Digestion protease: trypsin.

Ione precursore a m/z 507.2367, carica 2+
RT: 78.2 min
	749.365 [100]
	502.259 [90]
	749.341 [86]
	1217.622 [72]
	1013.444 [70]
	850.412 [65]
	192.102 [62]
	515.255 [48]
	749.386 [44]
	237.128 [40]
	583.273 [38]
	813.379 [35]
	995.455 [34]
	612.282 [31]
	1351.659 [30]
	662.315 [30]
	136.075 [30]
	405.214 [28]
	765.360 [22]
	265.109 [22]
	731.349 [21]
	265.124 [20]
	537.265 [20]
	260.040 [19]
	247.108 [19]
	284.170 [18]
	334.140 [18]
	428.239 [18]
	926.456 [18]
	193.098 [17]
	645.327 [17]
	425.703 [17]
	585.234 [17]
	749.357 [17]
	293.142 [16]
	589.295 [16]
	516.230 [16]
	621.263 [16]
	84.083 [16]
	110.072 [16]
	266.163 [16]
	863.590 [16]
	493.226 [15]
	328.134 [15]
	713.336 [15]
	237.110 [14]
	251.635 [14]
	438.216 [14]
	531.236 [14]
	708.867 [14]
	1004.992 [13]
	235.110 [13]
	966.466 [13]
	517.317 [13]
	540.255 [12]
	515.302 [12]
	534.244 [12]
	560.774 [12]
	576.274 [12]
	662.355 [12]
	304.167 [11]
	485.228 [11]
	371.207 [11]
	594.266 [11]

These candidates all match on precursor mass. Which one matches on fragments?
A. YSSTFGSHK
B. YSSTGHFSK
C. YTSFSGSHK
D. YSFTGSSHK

Best fit: C
b and y ions matched to peaks: 4 for A, 2 for B, 8 for C and 5 for D.

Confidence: 99%
Ions assigned: y2 +HK 284.170, y3 +S 371.207, y5 +SG 515.255, y6 +F 662.315, y7 +S 749.357, y8 +T 850.412, y8++ 425.703, b2 +YT 265.124, y2-H2O 266.163, y7-H2O 731.349, b2-H2O 247.108, b3-H2O 334.140, a2 237.128, imm(H) 110.072, imm(Y) 136.075